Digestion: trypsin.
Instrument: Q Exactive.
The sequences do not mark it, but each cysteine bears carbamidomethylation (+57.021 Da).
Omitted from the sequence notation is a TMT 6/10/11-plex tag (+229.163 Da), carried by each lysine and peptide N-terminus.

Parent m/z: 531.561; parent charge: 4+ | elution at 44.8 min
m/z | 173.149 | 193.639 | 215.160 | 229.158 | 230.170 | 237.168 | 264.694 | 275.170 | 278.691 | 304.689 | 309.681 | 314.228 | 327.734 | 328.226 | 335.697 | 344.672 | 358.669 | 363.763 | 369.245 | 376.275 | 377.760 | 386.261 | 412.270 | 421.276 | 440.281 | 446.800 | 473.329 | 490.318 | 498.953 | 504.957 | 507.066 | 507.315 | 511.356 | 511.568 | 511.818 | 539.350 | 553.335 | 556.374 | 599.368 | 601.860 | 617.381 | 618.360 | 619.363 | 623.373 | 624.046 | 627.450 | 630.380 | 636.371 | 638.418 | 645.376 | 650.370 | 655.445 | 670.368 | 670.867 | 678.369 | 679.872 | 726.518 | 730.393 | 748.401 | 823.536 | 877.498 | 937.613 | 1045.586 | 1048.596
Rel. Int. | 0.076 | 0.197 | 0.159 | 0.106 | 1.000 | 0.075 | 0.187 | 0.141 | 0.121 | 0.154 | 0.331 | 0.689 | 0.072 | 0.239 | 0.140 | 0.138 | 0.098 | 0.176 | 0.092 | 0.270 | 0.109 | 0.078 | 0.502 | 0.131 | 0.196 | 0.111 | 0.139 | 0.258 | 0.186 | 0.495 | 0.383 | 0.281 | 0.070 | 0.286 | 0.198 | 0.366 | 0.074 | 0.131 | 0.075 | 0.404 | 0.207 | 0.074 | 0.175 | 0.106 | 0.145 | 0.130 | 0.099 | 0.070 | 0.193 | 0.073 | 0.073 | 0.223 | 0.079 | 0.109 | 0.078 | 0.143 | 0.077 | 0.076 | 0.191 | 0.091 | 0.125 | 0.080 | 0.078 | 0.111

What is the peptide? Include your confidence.
1. RAVVVS[Phospho]PKEENK: high

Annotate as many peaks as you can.
193.64 is b1^2+, 229.16 is b2^2+, 230.17 is whole tag, 278.69 is b3^2+, 328.23 is b4^2+, 369.25 is b5-NH3^2+, 376.28 is y1, 377.76 is b5^2+, 412.27 is b6-H3PO4^2+, 440.28 is b2-NH3, 490.32 is y2, 507.07 is precursor-H3PO4^4+, 507.32 is precursor-H3PO4^4+ isotope, 539.35 is b3-NH3, 553.34 is y5^2+, 556.37 is b3, 601.86 is y6^2+, 619.36 is y3, 627.45 is a4, 636.37 is y7-H3PO4^2+, 638.42 is b4-NH3, 655.45 is b4, 730.39 is y4-H2O, 748.40 is y4, 823.54 is b6-H3PO4

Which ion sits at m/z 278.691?
Peak m/z 278.691 -> b3^2+: the first 3 residues (RAV), charge 2+.

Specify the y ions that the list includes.
y1, y2, y3, y4, y5 and y6.